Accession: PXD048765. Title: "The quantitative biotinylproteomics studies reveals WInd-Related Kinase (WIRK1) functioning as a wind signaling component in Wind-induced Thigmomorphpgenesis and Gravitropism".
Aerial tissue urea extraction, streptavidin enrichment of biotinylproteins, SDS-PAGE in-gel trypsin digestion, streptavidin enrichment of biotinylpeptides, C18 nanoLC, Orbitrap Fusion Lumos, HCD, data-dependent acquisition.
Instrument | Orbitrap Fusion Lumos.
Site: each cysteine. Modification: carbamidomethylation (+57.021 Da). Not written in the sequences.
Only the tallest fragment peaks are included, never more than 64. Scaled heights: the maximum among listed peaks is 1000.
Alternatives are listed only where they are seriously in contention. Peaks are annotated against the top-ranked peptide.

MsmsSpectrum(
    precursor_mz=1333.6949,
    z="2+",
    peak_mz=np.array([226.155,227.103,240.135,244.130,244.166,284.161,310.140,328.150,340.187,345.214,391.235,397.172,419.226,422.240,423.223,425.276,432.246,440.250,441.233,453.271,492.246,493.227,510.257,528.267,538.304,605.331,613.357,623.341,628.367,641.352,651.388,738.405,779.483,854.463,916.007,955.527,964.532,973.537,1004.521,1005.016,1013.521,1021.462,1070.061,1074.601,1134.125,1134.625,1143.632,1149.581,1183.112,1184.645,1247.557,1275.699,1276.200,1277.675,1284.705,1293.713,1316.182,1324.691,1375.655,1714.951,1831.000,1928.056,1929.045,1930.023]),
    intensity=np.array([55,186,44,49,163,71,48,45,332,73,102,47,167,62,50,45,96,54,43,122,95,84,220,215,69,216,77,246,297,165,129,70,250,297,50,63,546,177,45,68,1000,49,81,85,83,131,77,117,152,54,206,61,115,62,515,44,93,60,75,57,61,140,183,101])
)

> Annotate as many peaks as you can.
y2 +PK (244.166), y3 +T (345.214), y4 +S (432.246), y6 +PV (628.367), y8 +PE (854.463), y9 +S[Phospho] (1021.462), y11 +PE (1247.557), y12 +K (1375.655), y18(2+) (1013.521), y19(2+) +L (1070.061), y21(2+) +PE (1183.112), b5 (528.267), b6 +L (641.352), b7 +P (738.405), y2-18 (226.155), y11-98 (1149.581), y12-98 (1277.675), y17-98 (1831.000), y17-98(2+) (916.007), y18-98 (1928.056), y18-98(2+) (964.532), y18-18(2+) (1004.521), y18-17(2+) (1005.016), y21-98(2+) (1134.125), y22-98(2+) (1184.645), b3-18 (284.161), b5-18 (510.257), b6-18 (623.341), b16-98 (1714.951), a6 (613.357), p-98(2+) (1284.705), p-18(2+) (1324.691), internal-PE (227.103), internal-TPE-18 (310.140), internal-TPE (328.150), internal-PEL (340.187), internal-PPPV (391.235), internal-PEPV (423.223), internal-TPEL (441.233), internal-PPPVF (538.304), internal-PPPVFI (651.388), y21-98(2+)+i (1134.625), y18-98+i (1929.045), y18-98+2i (1930.023)

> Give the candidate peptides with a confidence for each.
ISTPELPPPVFIKPES[Phospho]PEPVSTPK (near certain, 99%)

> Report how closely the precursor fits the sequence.
The error is +3.6 ppm relative to the theoretical m/z of 1333.6901.

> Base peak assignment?
The ion observed at m/z 1013.521 is y18(2+). It represents the last 18 residues (PPPVFIKPESPEPVSTPK), charge 2+.

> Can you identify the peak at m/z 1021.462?
m/z 1021.462, ion y9, the last 9 residues (SPEPVSTPK), charge 1+.